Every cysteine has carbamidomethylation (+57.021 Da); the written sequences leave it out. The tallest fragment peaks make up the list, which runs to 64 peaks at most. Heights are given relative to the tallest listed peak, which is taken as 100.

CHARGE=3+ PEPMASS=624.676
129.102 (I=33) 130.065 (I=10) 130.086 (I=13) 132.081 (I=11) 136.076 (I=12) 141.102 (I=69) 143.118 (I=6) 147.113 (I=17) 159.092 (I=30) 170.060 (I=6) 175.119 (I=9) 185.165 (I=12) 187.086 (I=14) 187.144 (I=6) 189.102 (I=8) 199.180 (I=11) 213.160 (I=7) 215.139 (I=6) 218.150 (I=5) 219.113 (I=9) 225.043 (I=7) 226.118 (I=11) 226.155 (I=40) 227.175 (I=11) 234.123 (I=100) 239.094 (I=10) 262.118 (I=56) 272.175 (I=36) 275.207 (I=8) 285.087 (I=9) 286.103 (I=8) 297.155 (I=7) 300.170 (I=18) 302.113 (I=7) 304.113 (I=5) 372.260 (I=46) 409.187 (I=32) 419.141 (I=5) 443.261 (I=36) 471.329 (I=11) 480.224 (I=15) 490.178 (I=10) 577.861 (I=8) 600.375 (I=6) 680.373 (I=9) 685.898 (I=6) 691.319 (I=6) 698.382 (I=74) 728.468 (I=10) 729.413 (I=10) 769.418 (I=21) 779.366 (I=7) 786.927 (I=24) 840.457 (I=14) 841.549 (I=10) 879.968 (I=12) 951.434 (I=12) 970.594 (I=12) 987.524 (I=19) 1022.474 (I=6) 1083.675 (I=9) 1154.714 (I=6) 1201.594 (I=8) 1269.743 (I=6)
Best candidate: IWDSTDALELKEVPKK
How sure: 0.99
Formula: C85H138N20O27
Theoretical neutral mass: 1871.0040 Da
Explained intensity: 33%
Cleavages seen: 15 of 15
Taxon: Aliivibrio salmonicida
Observed mass: 1871.006 Da
Stretches of unproven order: none
Matched peaks:
y(1)-18	129.102
y(1)-17	130.086
y(1)	147.113
imm(W)	159.092
a(2)	272.175
y(2)	275.207
internal-DST-18	286.103
b(2)	300.170
internal-DST	304.113
y(3)	372.260
internal-DSTD	419.141
y(4)	471.329
y(10)(2+)	577.861
y(5)	600.375
y(12)(2+)	685.898
y(6)	728.468
y(13)(2+)	729.413
y(14)(2+)	786.927
y(7)	841.549
y(15)(2+)	879.968
y(8)	970.594
y(9)	1083.675
y(10)	1154.714
y(11)	1269.743

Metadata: The analysed material came from Aliivibrio salmonicida LFI1238. Experimental condition: strain: LFI1238; medium: minimal medium with 1% beta-chitin as sole carbon source; time: mid-exponential phase. Protease: trypsin. Setup: Q Exactive, HCD.